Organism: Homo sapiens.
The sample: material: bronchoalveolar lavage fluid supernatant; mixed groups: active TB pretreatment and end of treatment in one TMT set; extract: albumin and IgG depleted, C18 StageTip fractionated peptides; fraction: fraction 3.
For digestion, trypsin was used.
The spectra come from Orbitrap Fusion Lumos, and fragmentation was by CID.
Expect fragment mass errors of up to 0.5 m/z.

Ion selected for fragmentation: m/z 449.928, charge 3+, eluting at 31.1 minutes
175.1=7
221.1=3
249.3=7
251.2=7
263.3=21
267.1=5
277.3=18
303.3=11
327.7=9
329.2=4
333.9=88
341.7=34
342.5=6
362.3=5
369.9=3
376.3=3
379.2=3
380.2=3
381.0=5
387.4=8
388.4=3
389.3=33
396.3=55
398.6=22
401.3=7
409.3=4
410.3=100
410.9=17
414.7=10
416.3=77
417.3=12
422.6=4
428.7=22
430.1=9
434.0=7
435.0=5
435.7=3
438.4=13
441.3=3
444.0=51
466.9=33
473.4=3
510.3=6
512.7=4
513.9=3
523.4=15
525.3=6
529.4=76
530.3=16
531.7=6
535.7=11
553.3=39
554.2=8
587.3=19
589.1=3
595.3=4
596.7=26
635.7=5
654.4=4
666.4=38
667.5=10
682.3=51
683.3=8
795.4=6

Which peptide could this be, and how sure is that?
(tmt)-VSHEHLLQR, 0.99

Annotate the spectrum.
y1+ 175.1, y2+ 303.3, y4+ 529.4, y5+ 666.4, y5++ 333.9, y6+ 795.4, y6++ 398.6, y8++ 510.3, b1+ 329.2, b3+ 553.3, b3++ 277.3, b4+ 682.3, b4++ 341.7, b5++ 410.3, b7++ 523.4, b8++ 587.3, a3+ 525.3, y3+ or b2+ 416.3, y7++ or b6++ 466.9, precursor-H2O+++ 444.0, y4+ isotope 530.3, b3+ isotope 554.2, y5+ isotope 667.5, b4+ isotope 683.3

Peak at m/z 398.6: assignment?
For m/z 398.6, the assignment is y6++: the last 6 residues (EHLLQR), charge 2+.

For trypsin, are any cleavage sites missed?
Zero.

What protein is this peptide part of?
Macrophage receptor MARCO (MARCO, Q9UEW3), residues 125 to 133.